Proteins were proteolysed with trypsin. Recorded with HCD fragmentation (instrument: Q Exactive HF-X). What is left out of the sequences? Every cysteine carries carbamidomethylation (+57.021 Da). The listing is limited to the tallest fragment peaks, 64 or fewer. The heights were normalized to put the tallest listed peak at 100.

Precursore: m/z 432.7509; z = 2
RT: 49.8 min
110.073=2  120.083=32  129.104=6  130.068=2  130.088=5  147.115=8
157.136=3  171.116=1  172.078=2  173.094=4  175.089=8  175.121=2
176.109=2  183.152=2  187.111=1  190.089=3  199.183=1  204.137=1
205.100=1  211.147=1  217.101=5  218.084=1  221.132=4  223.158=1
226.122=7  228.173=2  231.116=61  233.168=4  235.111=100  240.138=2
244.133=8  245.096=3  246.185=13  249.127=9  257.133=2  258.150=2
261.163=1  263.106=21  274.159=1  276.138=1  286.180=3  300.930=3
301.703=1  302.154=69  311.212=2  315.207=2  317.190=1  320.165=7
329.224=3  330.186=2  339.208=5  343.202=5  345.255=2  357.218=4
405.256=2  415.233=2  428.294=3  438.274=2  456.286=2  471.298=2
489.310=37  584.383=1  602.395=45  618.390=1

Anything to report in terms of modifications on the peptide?
None to report.

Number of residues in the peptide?
The peptide is 8 residues long.

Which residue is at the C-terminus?
Lysine, i.e. K.

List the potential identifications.
1. DFLGSVVK - 0.98

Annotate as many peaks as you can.
120.08,imm(F)
129.10,y1-H2O
130.09,y1-NH3
147.12,y1
171.12,int LG
187.11,int SV
226.12,int GSV-H2O
228.17,y2-H2O
233.17,int FL-CO
235.11,a2
240.14,int LGS-H2O
244.13,int GSV
245.10,b2-H2O
246.19,y2
258.15,int LGS
261.16,int FL
263.11,b2
286.18,int SVV
301.70,y6²⁺
343.20,int GSVV
345.26,y3
357.22,int LGSV
471.30,y5-H2O
489.31,y5
584.38,y6-H2O
602.40,y6

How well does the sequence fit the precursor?
With a calculated m/z of 432.7449, the error comes to +13.8 ppm.